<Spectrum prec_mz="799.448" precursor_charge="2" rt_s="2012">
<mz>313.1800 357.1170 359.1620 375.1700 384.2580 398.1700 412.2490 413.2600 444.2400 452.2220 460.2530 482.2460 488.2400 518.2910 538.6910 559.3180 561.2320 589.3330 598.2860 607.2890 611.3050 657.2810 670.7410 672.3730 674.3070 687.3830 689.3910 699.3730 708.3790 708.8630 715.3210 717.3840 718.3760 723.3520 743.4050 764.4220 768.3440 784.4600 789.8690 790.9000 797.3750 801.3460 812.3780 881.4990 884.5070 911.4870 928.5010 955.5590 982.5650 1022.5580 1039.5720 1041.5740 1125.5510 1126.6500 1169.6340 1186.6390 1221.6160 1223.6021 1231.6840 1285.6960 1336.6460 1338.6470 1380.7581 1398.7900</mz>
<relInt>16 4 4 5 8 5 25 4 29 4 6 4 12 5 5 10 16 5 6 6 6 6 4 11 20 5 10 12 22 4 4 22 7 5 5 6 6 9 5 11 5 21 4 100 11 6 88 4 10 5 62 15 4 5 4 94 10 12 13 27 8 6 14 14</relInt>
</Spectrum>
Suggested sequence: AQLVFGTPVGALPEAK
P(correct): 99%
Lower-ranked matches: none in contention
Modifications: none
Chemical formula: C74H120N18O21
Cleavages seen: 10 of 15
Protein match: Nitroreductase domain-containing protein (PDIGIT_LOCUS1077, A0A9W4XK42)
Position in protein: 173-188
Organism: Periconia digitata
Neutral mass: 1596.881 Da
Peak annotations:
444.2400 → y4
784.4600 → y8
881.4990 → y9
982.5650 → y10
1039.5720 → y11
1186.6390 → y12
1285.6960 → y13
1398.7900 → y14
313.1800 → b3
412.2490 → b4
559.3180 → b5
717.3840 → b7
1041.5740 → b11
1380.7581 → b14
1022.5580 → y11-NH3
1169.6340 → y12-NH3
699.3730 → b7-H2O
384.2580 → a4
689.3910 → a7

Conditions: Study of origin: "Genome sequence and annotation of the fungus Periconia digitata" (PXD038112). Organism of origin: Periconia digitata. Sample details: strain: Y3 (CNCM I-4278); material: mycelium. Proteins were subjected to digestion with trypsin. The instrument used was timsTOF Pro.